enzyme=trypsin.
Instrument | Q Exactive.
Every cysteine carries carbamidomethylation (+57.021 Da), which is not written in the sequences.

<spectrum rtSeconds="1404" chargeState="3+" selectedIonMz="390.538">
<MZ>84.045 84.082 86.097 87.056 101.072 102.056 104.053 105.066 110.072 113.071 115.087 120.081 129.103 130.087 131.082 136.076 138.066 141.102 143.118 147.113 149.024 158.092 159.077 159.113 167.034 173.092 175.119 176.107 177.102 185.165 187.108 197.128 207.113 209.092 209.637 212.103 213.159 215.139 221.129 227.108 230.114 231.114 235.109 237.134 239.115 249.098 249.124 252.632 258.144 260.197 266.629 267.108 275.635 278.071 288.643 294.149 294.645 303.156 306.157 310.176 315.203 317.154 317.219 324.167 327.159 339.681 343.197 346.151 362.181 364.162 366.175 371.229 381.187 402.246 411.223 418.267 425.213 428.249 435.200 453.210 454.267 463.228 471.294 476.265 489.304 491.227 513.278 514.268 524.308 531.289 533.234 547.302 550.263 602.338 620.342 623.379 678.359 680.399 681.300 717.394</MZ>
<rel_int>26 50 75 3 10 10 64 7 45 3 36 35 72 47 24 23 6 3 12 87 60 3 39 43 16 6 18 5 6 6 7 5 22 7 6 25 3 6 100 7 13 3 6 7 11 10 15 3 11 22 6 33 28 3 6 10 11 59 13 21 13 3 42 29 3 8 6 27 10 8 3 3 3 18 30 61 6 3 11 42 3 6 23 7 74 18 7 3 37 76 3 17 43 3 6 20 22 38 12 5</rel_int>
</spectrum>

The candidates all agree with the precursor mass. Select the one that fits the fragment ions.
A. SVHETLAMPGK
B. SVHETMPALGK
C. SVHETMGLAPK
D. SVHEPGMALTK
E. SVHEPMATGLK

SVHEPMATGLK, option E. Matches among the b and y ions: 6 for A, 8 for B, 7 for C, 9 for D and 16 for E.

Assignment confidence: confident, 99%
Fragment annotation: y1+ (147.11), immonium L/I (86.10), y5+ (489.30), y1-H2O+ (129.10), immonium M (104.05), y4+ (418.27), immonium K-NH3 (84.08), y1-NH3+ (130.09), immonium H (110.07), y3++ (159.11), b5+ (550.26), y3+ (317.22), b4+ (453.21), b3+ (324.17), b5++ (275.64), int. HEP-H2O (346.15), immonium E-H2O (84.05), int. ATG-H2O (212.10), y5-H2O+ (471.29), y2+ (260.20), b3-H2O+ (306.16), int. ATG (230.11), b6+ (681.30), b4-H2O+ (435.20), immonium E (102.06), int. HEP (364.16), b2+ (187.11), b4++ (227.11), y6+ (620.34), b5-H2O++ (266.63), int. VHEP (463.23), int. ATGL (343.20), a4+ (425.21), y4++ (209.64), y7+ (717.39), int. VHE (366.18), y6-H2O+ (602.34)
Apparently also in the isolation window: TGVITYK, charge 2, m/z 391.23; its peaks: b2+ (159.08), b3+ (258.14), y2+ (310.18), b4+ (371.23), y3+ (411.22), y4+ (524.31), y5+ (623.38), y6+ (680.40)